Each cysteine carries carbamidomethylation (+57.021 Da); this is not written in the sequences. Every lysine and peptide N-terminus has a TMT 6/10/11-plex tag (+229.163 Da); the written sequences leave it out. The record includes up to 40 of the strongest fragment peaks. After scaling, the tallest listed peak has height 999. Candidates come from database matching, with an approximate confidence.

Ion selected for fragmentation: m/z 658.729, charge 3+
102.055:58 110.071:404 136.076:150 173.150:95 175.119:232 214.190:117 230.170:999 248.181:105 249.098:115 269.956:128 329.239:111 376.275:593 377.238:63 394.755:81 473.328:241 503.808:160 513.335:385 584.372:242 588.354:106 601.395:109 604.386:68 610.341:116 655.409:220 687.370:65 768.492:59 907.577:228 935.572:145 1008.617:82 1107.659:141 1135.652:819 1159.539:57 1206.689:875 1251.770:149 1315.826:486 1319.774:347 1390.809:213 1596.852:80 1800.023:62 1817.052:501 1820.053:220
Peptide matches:
1. KSNFAEALAAHK, probability 99%
Modifications: only the fixed ones | Explained intensity: 63% | Backbone bonds with an ion: 9 of 11 | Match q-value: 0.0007
Annotation: [(376.275, "y1"), (513.335, "y2"), (584.372, "y3"), (655.409, "y4"), (768.492, "y5"), (394.755, "b3^2+"), (935.572, "b4"), (503.808, "b5^2+"), (1135.652, "b6"), (1206.689, "b7"), (1319.774, "b8"), (1390.809, "b9"), (907.577, "a4"), (1107.659, "a6"), (102.055, "Imm-E"), (110.071, "Imm-H"), (230.170, "tag ion")]

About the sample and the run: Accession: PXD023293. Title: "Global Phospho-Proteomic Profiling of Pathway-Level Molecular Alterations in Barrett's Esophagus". Species sampled: Homo sapiens. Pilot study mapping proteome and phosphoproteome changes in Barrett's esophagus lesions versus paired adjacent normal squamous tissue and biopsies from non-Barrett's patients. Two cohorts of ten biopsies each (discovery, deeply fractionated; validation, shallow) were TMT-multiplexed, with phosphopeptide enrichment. Sample details: material: esophageal biopsy; multiplexed: Barrett's esophagus, paired adjacent normal and non-Barrett's control biopsies. Proteins were digested with trypsin. Data were collected on Q Exactive HF-X. Fragment peaks have been charge-reduced to 1+ wherever their charge could be determined.